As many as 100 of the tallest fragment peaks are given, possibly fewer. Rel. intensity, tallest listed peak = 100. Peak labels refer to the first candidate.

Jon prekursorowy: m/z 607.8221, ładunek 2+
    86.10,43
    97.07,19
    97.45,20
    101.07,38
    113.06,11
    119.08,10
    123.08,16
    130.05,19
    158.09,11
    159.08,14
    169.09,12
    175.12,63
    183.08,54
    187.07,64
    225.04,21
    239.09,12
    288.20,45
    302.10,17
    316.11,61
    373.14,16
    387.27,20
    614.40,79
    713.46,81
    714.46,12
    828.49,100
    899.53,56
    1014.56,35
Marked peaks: 86.10 = immonium L/I, 130.05 = b1, 158.09 = y1-NH3, 159.08 = internal-AD-CO, 175.12 = y1, 183.08 = b2-H2O, 187.07 = internal-AD, 288.20 = y2, 302.10 = internal-DAD, 316.11 = b3, 373.14 = internal-ADAD, 387.27 = y3, 614.40 = y5, 713.46 = y6, 828.49 = y7, 899.53 = y8, 1014.56 = y9
Peptide matches: {"[Acetyl]-SADADVNLVIR": "99%"}
Precursor error: -0.5 ppm
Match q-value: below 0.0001
Protein: Elongation factor 3 (CHLRE_04g222700v5, A8ISZ1)
Organism: Chlamydomonas reinhardtii
Precursor neutral mass: 1213.630 Da
Order taken from the database: N7-L8

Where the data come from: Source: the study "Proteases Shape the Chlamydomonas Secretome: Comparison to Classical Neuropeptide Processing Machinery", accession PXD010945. Species of origin: Chlamydomonas reinhardtii. The sample: material: soluble secretome of mating gametes; extract: SDS-PAGE gel slice, tryptic digest. Digestion: trypsin. Data acquired on Orbitrap Fusion.